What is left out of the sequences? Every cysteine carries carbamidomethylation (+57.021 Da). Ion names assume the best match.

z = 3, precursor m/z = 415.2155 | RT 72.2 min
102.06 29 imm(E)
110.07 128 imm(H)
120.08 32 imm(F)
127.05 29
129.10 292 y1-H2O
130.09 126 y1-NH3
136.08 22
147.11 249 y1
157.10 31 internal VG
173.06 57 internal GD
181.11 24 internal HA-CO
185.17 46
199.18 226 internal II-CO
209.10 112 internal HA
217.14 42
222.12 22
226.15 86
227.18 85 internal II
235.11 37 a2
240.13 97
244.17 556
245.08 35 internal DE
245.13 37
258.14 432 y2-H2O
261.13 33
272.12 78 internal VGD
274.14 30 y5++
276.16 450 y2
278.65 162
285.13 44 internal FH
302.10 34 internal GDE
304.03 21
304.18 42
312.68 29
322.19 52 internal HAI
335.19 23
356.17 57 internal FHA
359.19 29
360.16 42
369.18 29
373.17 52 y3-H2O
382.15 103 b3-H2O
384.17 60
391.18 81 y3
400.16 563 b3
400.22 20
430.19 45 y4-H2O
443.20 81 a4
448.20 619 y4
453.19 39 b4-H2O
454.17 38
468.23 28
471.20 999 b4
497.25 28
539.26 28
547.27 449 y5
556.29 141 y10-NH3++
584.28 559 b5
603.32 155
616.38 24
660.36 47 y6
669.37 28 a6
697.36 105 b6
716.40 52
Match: DFHAIIVGDEK (confidence 0.99)
Mods: none
Elemental formula: C56H86N14O18
Theoretical neutral mass: 1242.6245 Da
Error: +0.2 ppm
Matched intensity: 79%
Bonds covered: 8 of 10
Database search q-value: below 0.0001
Protein: Phosphate acyltransferase (plsX, A0AAI8QHS0)
Residues: 30-40
Taxon: Helicobacter cinaedi
Observed mass: 1242.625 Da
Residues the ladder does not order: D1-H3

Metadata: Material from Helicobacter cinaedi CCUG 18818 = ATCC BAA-847 was analysed. Experimental condition: strain: ATCC BAA-847. The peptides result from digestion with trypsin. The measurements were made on Q Exactive HF.